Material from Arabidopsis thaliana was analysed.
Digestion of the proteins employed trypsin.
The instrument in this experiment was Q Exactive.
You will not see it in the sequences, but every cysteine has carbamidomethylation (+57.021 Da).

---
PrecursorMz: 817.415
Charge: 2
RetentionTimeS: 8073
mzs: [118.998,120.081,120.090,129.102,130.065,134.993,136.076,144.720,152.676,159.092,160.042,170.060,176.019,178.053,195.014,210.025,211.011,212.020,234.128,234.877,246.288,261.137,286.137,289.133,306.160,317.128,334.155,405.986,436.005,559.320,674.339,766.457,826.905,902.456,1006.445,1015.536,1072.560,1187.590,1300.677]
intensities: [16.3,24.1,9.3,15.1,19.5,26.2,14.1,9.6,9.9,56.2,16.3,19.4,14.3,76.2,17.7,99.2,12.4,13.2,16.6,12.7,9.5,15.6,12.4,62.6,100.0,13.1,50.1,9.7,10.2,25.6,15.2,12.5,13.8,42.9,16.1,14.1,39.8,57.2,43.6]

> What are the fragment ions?
559.32 (y5+) | 674.34 (y6+) | 902.46 (y8+) | 1015.54 (y9+) | 1072.56 (y10+) | 1187.59 (y11+) | 1300.68 (y12+) | 334.16 (b2+) | 129.10 (y1-H2O+) | 306.16 (a2+) | 286.14 (internal IDG) | 120.08 (immonium F) | 159.09 (immonium W)

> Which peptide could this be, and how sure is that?
WFIDGLDLDNQGLK (99%)

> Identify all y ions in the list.
y5, y6, y8, y9, y10, y11 and y12.

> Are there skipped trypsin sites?
Missed cleavages: none.

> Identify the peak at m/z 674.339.
The peak at m/z 674.339 comes from y6+, that is, the last 6 residues (DNQGLK), charge 1+.

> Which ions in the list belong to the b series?
b2.